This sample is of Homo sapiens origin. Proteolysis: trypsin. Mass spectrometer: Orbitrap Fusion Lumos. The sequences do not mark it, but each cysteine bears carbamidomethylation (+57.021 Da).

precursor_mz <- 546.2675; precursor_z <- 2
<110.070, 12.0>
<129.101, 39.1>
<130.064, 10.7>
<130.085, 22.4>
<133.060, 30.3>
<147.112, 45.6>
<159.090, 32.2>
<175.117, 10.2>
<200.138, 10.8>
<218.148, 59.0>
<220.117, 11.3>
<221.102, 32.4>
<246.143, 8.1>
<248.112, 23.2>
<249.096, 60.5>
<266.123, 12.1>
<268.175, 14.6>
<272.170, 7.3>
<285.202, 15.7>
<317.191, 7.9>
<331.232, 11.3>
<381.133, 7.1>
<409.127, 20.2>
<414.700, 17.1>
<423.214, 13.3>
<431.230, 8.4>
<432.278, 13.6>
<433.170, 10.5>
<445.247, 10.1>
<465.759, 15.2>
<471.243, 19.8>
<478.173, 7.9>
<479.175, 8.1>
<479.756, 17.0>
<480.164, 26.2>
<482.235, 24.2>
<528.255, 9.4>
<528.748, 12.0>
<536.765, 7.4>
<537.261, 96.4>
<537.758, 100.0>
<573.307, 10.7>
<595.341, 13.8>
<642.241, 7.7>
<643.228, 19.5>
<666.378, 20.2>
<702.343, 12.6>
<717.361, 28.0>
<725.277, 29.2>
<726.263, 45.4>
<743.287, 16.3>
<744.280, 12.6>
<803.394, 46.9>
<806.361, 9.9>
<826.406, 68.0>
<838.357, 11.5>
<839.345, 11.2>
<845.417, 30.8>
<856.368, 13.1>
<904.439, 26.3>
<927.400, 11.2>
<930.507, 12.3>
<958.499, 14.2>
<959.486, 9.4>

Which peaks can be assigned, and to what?
y1 (147.112); y2 (218.148); y3 (331.232); y4 (432.278); y5 (595.341); y6 (666.378); y7 (826.406); y8(2+) (482.235); b2 (266.123); b4(2+) (249.096); y1-H2O (129.101); y1-NH3 (130.085); y2-H2O (200.138); b2-H2O (248.112); b3-NH3 (409.127); b4-H2O (479.175); b4-NH3 (480.164); b5-H2O (642.241); b5-NH3 (643.228); b6-H2O (743.287); b7-H2O (856.368); b8-H2O (927.400); precursor-H2O(2+) (537.261); imm H (110.070); precursor-H2O(2+) isotope (537.758)

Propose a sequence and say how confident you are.
QHCAYTIAK
Confidence: 99%